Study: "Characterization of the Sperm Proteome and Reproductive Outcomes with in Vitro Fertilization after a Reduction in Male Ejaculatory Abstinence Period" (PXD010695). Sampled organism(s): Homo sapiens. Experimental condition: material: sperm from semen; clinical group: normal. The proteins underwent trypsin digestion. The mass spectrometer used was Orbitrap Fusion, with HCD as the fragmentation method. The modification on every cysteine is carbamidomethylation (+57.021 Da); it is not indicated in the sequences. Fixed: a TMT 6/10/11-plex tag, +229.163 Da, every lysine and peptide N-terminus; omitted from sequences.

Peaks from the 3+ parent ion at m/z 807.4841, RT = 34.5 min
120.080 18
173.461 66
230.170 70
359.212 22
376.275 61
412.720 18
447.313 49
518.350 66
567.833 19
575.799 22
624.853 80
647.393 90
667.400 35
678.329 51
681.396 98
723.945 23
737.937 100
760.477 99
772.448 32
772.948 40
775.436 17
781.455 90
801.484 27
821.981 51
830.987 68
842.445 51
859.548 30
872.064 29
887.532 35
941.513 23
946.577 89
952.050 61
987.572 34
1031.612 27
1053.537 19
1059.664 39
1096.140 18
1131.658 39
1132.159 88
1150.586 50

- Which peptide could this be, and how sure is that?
    EFGDKVNLLSVLEAAK | 0.99

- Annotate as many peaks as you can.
  y1 at 376.275, y2 at 447.313, y3 at 518.350, y4 at 647.393, y5 at 760.477, y6 at 859.548, y7 at 946.577, y8 at 1059.664, y12(2+) at 872.064, y15(2+) at 1031.612, b1 at 359.212, b4 at 678.329, b6(2+) at 567.833, b7(2+) at 624.853, b8(2+) at 681.396, b9(2+) at 737.937, b10(2+) at 781.455, b11(2+) at 830.987, b12(2+) at 887.532, b13(2+) at 952.050, b14(2+) at 987.572, b10-H2O(2+) at 772.448, b11-H2O(2+) at 821.981, prec-H2O(3+) at 801.484, imm(F) at 120.080, tag ion at 230.170, b10-H2O(2+) isotope at 772.948
Probably mixed in: VPADTEVVCAPPTAYIDFAR [z=3] - b6 at 842.445, b7 at 941.513, y9 at 1053.537, y10 at 1150.586